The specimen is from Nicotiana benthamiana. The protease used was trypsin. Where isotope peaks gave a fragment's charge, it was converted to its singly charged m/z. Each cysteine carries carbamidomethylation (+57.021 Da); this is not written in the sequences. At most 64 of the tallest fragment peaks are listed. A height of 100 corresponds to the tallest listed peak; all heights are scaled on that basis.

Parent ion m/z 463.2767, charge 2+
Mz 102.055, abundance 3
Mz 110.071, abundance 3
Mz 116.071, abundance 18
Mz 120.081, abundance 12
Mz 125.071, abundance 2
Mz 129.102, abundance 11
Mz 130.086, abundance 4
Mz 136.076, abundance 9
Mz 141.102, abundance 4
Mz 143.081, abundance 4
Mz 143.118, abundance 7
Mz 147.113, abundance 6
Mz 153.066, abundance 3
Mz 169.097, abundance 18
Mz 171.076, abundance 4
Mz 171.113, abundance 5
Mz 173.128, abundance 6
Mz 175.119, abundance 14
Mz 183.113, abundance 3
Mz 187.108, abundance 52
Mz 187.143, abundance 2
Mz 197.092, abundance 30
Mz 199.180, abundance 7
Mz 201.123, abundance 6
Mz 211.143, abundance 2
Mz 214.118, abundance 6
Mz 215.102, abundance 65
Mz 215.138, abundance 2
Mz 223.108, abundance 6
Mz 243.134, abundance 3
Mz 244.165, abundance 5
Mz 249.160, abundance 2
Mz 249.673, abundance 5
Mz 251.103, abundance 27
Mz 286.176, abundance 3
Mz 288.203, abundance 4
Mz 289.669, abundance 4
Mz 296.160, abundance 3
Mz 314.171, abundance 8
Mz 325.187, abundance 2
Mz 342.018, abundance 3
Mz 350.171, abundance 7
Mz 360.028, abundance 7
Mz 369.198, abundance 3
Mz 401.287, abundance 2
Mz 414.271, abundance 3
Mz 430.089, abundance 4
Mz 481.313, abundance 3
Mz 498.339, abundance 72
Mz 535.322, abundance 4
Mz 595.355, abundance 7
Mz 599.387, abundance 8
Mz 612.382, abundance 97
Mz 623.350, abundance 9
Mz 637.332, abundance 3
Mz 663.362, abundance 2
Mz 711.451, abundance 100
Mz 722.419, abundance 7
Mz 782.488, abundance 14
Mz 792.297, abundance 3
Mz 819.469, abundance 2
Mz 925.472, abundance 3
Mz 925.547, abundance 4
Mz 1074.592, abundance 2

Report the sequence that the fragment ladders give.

The neutral mass of the precursor (m/z 463.2767, 2+) is 924.539 Da.

Reading from the C-terminal end, the y series starts at water plus a proton (19.018):
y1 175.119: +156.101 = R
y2 288.203: +113.084 = L/I
y3 401.287: +113.084 = L/I
y4 498.339: +97.052 = P
y5 612.382: +114.043 = N
y6 711.451: +99.069 = V
y7 782.488: +71.037 = A
Step from the final y ion to the whole peptide (MH+): 143.06 = T with the terminal +42.01

Series: b; read from: N-terminus; start: a proton (1.007):
b2 215.102: +214.095 = a gap that may be D + V (this step gives no order)
b3 314.171: +99.069 = V

Matched to [+42.0106]-TAVNPLLR, 924.539 Da calc. The masses do not tell L from I, so that choice is not read from the ladders.

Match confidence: very likely
What each peak is: 116.071 -> a1, 143.118 -> internal AV-CO, 171.113 -> internal AV, 175.119 -> y1, 187.108 -> a2, 197.092 -> b2-H2O, 211.143 -> internal PL, 214.118 -> internal VN, 215.102 -> b2, 249.673 -> y4 2+, 286.176 -> a3, 288.203 -> y2, 296.160 -> b3-H2O, 314.171 -> b3, 325.187 -> internal NPL, 401.287 -> y3, 481.313 -> y4-NH3, 498.339 -> y4, 595.355 -> y5-NH3, 612.382 -> y5, 711.451 -> y6, 782.488 -> y7, 925.547 -> precursor